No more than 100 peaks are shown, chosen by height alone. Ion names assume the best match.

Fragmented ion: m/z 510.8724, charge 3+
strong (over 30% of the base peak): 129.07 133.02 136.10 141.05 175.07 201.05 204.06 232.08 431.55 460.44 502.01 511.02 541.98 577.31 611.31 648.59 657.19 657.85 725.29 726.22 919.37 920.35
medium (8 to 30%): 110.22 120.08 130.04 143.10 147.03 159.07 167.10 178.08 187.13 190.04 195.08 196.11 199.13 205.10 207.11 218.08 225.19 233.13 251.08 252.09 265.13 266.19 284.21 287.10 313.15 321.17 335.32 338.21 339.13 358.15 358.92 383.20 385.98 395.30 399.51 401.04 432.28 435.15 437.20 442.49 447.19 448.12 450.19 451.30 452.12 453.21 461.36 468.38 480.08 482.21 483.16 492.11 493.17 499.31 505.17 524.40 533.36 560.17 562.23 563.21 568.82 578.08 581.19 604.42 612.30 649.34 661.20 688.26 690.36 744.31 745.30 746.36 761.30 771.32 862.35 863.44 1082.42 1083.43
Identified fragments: 136.10 -> Y immonium, 175.07 -> y1+, 190.04 -> a2+, 218.08 -> b2+, 321.17 -> y2-NH3+, 335.32 -> b6++, 338.21 -> y2+, 431.55 -> y6++, 451.30 -> y3+, 460.44 -> y7++, 505.17 -> precursor-H2O+++, 541.98 -> y8++, 577.31 -> y9++, 611.31 -> y4+, 612.30 -> y4+ isotope, 657.19 -> y10++, 725.29 -> y5+, 726.22 -> y5+ isotope, 862.35 -> y6+, 863.44 -> y6+ isotope, 919.37 -> y7+, 920.35 -> y7+ isotope, 1082.42 -> y8+, 1083.43 -> y8+ isotope
Likeliest peptide: GC(+57.02)C(+57.02)AYGHNC(+57.02)LYR - almost certain, 99%
Mods: carbamidomethylation on C2, carbamidomethylation on C3 and carbamidomethylation on C9 | Explained intensity: 38% | Precursor neutral mass: 1529.595 Da

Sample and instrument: The sample is from Plasmodium berghei anka. Experimental condition: strain: ANKA. Fragment tolerance: 0.5 m/z.